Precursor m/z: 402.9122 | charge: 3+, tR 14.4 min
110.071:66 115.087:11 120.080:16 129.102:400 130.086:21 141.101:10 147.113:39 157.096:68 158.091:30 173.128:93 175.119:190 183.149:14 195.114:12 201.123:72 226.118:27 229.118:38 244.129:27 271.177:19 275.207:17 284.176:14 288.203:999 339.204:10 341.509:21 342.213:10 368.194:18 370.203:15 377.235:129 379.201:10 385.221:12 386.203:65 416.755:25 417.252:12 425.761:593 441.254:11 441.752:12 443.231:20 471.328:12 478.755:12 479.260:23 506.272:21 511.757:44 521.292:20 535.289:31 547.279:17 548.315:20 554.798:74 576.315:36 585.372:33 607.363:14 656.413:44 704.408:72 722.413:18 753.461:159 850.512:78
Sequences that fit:
* GVSLPPAGGPVKK (0.99)
Molecular formula: C55H95N15O15
Mass error: +1.3 ppm
Explained intensity: 48%
Backbone bonds with an ion: 9 of 12
Protein's organism: Akkermansia muciniphila
Neutral mass: 1205.715 Da
Order not shown by the fragments: G1-V2, P10-V11
Ion assignments: 425.761 y9++; 129.102 a2+; 753.461 y8+; 377.235 y8++; 173.128 int(SL-CO); 850.512 y9+; 201.123 int(SL); 157.096 b2+; 656.413 y7+; 147.113 y1+; 585.372 y6+; 244.129 b3+; 226.118 b3-H2O+; 479.260 int(PAGGPV); 130.086 y1-NH3+; 275.207 y2+; 471.328 y4+; 417.252 y9-NH3++; 195.114 int(PP); 339.204 b4-H2O+

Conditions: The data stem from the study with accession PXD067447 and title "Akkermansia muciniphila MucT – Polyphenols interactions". Sample source (organism): Akkermansia muciniphila ATCC BAA-835. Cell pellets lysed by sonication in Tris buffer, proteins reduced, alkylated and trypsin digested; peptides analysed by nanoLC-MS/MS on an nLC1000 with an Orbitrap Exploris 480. Sample details: strain: MucT (ATCC BAA-835); material: cells; medium: basal medium; treatment: vehicle control; time: 12 h. Digestion of the proteins employed trypsin. Instrument: Orbitrap Exploris 480; fragmentation: HCD.